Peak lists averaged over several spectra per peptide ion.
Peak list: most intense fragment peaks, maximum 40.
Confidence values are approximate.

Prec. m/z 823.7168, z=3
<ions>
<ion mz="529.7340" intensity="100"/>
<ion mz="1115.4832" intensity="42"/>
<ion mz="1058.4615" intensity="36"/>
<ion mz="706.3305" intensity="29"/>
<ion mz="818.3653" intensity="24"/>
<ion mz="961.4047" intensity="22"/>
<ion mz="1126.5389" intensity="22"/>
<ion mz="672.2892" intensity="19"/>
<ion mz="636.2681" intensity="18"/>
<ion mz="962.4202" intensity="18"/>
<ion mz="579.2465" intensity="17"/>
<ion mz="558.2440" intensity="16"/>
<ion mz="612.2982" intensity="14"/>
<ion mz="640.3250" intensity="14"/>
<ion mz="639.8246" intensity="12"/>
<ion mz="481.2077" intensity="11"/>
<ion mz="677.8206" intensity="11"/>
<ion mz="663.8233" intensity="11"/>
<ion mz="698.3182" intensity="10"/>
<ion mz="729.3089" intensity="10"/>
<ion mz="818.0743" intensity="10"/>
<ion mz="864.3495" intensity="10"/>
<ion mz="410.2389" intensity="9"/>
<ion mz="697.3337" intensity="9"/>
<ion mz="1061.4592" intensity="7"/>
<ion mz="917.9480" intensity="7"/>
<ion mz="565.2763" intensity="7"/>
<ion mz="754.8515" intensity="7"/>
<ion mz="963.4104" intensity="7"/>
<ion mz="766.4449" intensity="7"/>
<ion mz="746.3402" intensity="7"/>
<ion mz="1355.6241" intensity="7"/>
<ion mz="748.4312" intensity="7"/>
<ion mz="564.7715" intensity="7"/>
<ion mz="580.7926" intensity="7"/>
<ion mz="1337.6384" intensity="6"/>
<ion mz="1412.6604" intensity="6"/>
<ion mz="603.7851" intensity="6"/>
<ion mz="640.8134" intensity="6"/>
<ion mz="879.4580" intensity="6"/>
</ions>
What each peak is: 579.2465: y6 | 636.2681: y7 | 864.3495: y9 | 961.4047: y10 | 481.2077: y10++ | 1058.4615: y11 | 529.7340: y11++ | 1115.4832: y12 | 558.2440: y12++ | 672.2892: y14++ | 729.3089: y15++ | 766.4449: b7 | 1126.5389: b10 | 612.2982: b11++ | 677.8206: b12++ | 706.3305: b13++ | 754.8515: b14++ | 410.2389: b4-H2O | 748.4312: b7-H2O | 879.4580: b8-H2O | 603.7851: b11-NH3++ | 697.3337: b13-H2O++ | 746.3402: b14-NH3++ | 962.4202: y10 isotope | 963.4104: y10 2nd isotope
ID: ELGKPLQMDNPMGPPPMGPGPN[Deamidated]GH
Match probability: 90%
Next best: nothing close
Mods: deamidation on N22
Molecular formula: C106H165N29O33S3
Cleavages seen: 10 of 23

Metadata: The sample under study is from Zea mays. Ion dissociation was performed by CID.